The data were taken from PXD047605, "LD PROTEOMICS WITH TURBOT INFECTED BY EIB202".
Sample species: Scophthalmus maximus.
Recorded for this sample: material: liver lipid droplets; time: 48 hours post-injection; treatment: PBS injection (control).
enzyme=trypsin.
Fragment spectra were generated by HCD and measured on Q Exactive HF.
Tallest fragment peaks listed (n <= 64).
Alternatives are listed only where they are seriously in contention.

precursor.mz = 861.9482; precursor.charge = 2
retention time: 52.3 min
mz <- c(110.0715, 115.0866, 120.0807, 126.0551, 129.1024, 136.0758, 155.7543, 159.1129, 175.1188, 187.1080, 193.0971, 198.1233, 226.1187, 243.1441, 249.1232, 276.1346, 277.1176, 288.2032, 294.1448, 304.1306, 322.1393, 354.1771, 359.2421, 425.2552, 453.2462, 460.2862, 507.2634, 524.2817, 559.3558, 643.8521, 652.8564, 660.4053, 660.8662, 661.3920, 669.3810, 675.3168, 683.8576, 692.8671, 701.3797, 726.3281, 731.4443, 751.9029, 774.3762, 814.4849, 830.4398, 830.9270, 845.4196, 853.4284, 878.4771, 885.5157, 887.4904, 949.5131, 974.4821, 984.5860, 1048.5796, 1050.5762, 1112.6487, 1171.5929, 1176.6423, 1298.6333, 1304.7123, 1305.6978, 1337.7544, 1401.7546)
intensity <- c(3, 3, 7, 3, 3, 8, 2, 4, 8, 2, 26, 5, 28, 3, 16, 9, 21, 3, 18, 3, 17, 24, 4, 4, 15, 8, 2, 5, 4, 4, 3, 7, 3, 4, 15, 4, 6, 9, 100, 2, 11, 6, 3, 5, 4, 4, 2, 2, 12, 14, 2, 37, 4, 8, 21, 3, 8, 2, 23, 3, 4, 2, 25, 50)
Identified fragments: {"701.3797": "y13++", "1401.7546": "y13", "949.5131": "y9", "226.1187": "internal PQ", "193.0971": "a1", "1337.7544": "y13-CH4SO", "354.1771": "internal PQQ", "1176.6423": "y11", "1048.5796": "y10", "294.1448": "a2", "322.1393": "b2", "669.3810": "y13-CH4SO++", "453.2462": "internal PQQV", "885.5157": "y9-CH4SO", "878.4771": "y8", "731.4443": "y7", "692.8671": "y13-NH3++", "460.2862": "y4", "984.5860": "y10-CH4SO", "175.1188": "y1", "1112.6487": "y11-CH4SO", "136.0758": "imm Y", "660.4053": "y6", "751.9029": "y14++", "524.2817": "internal PQQVA", "198.1233": "internal PQ-CO", "559.3558": "y5", "1304.7123": "y12", "675.3168": "b5", "643.8521": "y12-H2O++", "359.2421": "y3", "288.2032": "y2", "652.8564": "y12++", "774.3762": "b6", "304.1306": "b2-H2O", "845.4196": "b7", "853.4284": "prec-NH3++"}
Possible sequences:
  (+57.02)-YTPQQVAM(+15.99)ATVTALR (probable, 85%)
Modified residues: carbamidomethylation on the N-terminus and oxidation on M8; Formula: C74H123N21O24S; Calculated monoisotopic mass: 1721.8771 Da; Explained intensity: 81%; Observed mass: 1721.882 Da; Stretches of unproven order: none